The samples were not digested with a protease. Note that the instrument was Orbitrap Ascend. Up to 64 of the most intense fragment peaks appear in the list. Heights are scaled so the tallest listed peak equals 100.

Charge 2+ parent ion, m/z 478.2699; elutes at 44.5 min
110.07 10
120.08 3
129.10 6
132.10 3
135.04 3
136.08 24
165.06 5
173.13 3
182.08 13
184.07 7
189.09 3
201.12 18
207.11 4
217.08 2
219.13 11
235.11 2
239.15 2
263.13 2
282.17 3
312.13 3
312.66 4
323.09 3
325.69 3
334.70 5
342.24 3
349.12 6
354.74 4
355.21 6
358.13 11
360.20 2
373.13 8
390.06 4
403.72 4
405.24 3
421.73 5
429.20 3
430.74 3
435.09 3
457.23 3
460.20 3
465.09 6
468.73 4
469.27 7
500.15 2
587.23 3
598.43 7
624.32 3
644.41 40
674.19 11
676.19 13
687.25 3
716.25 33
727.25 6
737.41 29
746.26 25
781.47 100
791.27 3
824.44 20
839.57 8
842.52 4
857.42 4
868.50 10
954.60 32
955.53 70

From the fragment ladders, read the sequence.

Neutral precursor mass: 954.525 Da, from m/z 478.2699 at charge 2+.

Reading the y ions from the C-terminus, with water plus a proton (19.018) as the start:
y1 132.10: +113.08 = L/I
y2 219.13: +87.03 = S
y ion 644.41: +425.28 = a gap of unknown composition
y ion 781.47: +137.06 = H
y ion 868.50: +87.03 = S
Remainder from the last y ion to MH+: 87.03 = S

With a proton (1.007) as the starting point, the b ladder from the N-terminus reads:
b ion 312.13: +311.12 = a gap of unknown composition
b ion 624.32: +312.19 = tentatively R + R
b ion 737.41: +113.09 = L/I
b ion 824.44: +87.03 = S
From: last b ion; to: whole peptide (MH+ - H2O); difference: 113.08 = L/I

These steps get as far as SSH[312.19 Da]LSL, leaving the gaps open. I and L are not distinguished.

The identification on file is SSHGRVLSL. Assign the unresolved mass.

GRV weighs 312.191, for the gap of 312.19.
Its calculated mass is 954.525 Da, and the precursor gives 954.525.

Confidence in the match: confident
Ions assigned: y7 at 781.47, precursor at 955.53, y6 at 644.41, b7 at 737.41, b8 at 824.44, y2-H2O at 201.12, y2 at 219.13, immonium H at 110.07, y8 at 868.50, precursor-H2O^2 at 469.27, b6^2 at 312.66, b8-H2O^2 at 403.72, b3 at 312.13, y1 at 132.10, b6 at 624.32, b7-H2O^2 at 360.20, b5^2 at 263.13